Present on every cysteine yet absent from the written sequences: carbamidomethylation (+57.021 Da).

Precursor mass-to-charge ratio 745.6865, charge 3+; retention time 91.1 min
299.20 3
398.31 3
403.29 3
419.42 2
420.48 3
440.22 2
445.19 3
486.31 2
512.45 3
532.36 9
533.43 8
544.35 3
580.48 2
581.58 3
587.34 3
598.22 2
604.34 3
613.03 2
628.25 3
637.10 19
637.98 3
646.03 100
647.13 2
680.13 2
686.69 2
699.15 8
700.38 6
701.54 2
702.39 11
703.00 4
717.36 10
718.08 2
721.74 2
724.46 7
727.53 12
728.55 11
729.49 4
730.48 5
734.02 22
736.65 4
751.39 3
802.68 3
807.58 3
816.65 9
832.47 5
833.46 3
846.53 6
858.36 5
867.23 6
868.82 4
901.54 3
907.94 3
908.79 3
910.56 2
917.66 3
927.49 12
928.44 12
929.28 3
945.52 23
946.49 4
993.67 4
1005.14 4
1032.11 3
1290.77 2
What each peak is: 646.03 = y11^2; 945.52 = b9; 637.10 = y11-H2O^2; 927.49 = b9-H2O; 702.39 = y12^2; 717.36 = b7; 532.36 = y4; 816.65 = y14^2; 846.53 = y7; 867.23 = y15^2; 832.47 = b8; 946.49 = b9 M+1; 993.67 = y8; 833.46 = b8 M+1; 1032.11 = y18^2; 587.34 = b6-NH3; 604.34 = b6; 403.29 = y3; 1290.77 = y11; 486.31 = b5-NH3
Best match: ATDNTTIDIPEAM(ox)VNTELDR
Match confidence: 99%
Modifications: oxidation on M13
Formula: C91H151N25O38S
Theoretical neutral mass: 2234.0373 Da
Explained intensity: 55%
Protein: Trigger factor (tig, P66934)
Location: 296-315
Taxon: Staphylococcus aureus

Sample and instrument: The analysed material came from Staphylococcus aureus subsp. aureus str. Newman. The sample: strain: Newman; material: cells; medium: chemically defined medium without methionine; treatment: methionine addition after methionine deprivation; dose: 10 mM methionine; time: 60 min after methionine addition; method: Orbitrap Elite, label-free. enzyme=trypsin. Fragmentation used: CID. Expect fragment mass errors of up to 0.5 m/z.